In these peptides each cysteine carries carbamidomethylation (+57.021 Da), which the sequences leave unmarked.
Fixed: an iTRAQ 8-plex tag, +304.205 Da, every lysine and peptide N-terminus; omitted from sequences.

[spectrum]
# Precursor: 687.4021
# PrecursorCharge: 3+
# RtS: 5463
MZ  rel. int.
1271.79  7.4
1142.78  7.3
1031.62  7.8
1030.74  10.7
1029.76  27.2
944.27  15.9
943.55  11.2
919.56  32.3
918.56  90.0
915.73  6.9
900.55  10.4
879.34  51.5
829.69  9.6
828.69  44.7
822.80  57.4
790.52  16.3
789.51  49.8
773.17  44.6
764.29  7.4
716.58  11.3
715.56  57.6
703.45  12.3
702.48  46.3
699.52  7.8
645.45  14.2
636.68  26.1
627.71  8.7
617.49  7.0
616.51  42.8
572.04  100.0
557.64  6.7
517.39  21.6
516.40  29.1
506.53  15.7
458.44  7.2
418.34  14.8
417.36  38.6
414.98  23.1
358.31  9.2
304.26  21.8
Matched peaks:
| m/z | ion |
|---|---|
| 304.26 | y2 |
| 417.36 | y3 |
| 516.40 | y4 |
| 645.45 | y5 |
| 702.48 | y6 |
| 789.51 | y7 |
| 918.56 | y8 |
| 616.51 | b3 |
| 715.56 | b4 |
| 358.31 | b4 2+ |
| 828.69 | b5 |
| 414.98 | b5 2+ |
| 915.73 | b6 |
| 458.44 | b6 2+ |
| 1029.76 | b7 |
| 1142.78 | b8 |
| 572.04 | b8 2+ |
| 1271.79 | b9 |
| 636.68 | b9 2+ |
| 773.17 | b12 2+ |
| 822.80 | b13 2+ |
| 879.34 | b14 2+ |
| 943.55 | b15 2+ |
| 900.55 | y8-H2O |
| 627.71 | b9-H2O 2+ |
| 699.52 | b11-H2O 2+ |
| 617.49 | b3 M+1 |
| 703.45 | y6 M+1 |
| 716.58 | b4 M+1 |
| 790.52 | y7 M+1 |
| 829.69 | b5 M+1 |
| 919.56 | y8 M+1 |
| 1030.74 | b7 M+1 |
First choice: LVVVISNIESGEVLER
Match confidence: 0.99
Other possibilities: none found
PTMs: only the fixed ones
Molecular formula: C84[13C]7H158N23[15N]O29
Calculated mass: 2059.1832 Da
Error: +0.6 ppm
Bond coverage: 13 of 15
Protein match: Mitotic spindle assembly checkpoint protein MAD2A (Mad2l1, A6KF36)
Location: 84-99
Neutral mass: 2059.184 Da

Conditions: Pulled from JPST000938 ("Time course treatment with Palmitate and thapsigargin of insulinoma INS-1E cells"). The material is from Rattus rattus. The sample: material: INS-1E insulinoma cells; strain: INS-1E. Proteins were cut into peptides with trypsin. Instrument: LTQ Orbitrap Velos; fragmentation: CID. MS2 resolution: low (0.5 m/z tolerance).